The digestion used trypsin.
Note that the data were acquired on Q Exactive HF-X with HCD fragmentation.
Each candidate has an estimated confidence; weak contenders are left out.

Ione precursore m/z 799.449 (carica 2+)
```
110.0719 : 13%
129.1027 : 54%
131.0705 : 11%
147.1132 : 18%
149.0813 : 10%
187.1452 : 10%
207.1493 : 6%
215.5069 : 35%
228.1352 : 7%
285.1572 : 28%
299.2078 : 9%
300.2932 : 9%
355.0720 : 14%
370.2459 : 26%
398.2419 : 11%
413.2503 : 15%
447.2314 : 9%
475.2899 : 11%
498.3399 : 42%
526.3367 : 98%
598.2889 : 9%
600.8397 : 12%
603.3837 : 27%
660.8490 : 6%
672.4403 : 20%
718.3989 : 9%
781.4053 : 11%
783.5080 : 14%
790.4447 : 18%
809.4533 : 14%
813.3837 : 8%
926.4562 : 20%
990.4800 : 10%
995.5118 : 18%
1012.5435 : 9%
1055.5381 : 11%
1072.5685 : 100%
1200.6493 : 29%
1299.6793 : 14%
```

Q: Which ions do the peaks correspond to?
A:
- y1 +K, 147.1132
- y4 +NTI, 475.2899
- y5 +K, 603.3837
- y6 +D, 718.3989
- y10, 1072.5685
- y13 +GGI, 1299.6793
- b3 +KGI, 299.2078
- b5 +GG, 413.2503
- b6 +I, 526.3367
- b9 +PAD, 809.4533
- b11 +AD, 995.5118
- y1-H2O, 129.1027
- y10-NH3, 1055.5381
- b14-H2O++, 660.8490
- a6, 498.3399
- precursor-H2O++, 790.4447
- int(GIG), 228.1352
- int(GIGG), 285.1572

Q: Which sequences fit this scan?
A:
#1 KGIGGIPADADKNTIK, 99%

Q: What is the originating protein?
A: 60S ribosomal protein L13 (PF3D7_0814000, Q8IAX6), residues 134 to 149.